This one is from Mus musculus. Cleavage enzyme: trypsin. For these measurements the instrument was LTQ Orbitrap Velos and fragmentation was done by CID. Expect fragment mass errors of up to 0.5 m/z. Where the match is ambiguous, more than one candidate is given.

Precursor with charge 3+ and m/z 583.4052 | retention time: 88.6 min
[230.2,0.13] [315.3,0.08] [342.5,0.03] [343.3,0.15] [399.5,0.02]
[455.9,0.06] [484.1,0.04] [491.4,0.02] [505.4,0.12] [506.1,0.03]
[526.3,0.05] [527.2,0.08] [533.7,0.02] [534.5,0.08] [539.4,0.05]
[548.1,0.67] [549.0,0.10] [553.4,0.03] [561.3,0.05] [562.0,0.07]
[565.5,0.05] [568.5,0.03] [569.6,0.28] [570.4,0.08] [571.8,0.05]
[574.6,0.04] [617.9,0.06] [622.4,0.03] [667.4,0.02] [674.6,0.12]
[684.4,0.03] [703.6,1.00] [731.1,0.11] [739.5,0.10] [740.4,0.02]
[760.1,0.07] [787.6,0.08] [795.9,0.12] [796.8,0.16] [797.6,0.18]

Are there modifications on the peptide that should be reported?
Yes. To be listed: a TMT 6/10/11-plex tag on the N-terminus and a TMT 6/10/11-plex tag on K4.

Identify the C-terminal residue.
The residue is arginine (R).

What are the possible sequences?
(+229.16)-IPIK(+229.16)VPQLILR
Estimated probability: 99%

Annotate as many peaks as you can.
y10^2 (703.6), b1 (343.3), b8^2 (674.6), b5^2 (505.4), b9^2 (731.1), y6 (739.5), a1 (315.3), b10^2 (787.6), b4^2 (455.9), b7^2 (617.9), b3 (553.4), y6+i (740.4)

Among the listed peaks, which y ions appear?
y6 and y10.

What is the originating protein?
Cytochrome P450 4B1 (Cyp4b1, Q64462), residues 483 to 493.

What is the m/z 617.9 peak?
m/z 617.9 is assigned as b7^2, that is, the first 7 residues (IPIKVPQ), charge 2+.

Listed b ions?
b1, b3, b4, b5, b7, b8, b9 and b10.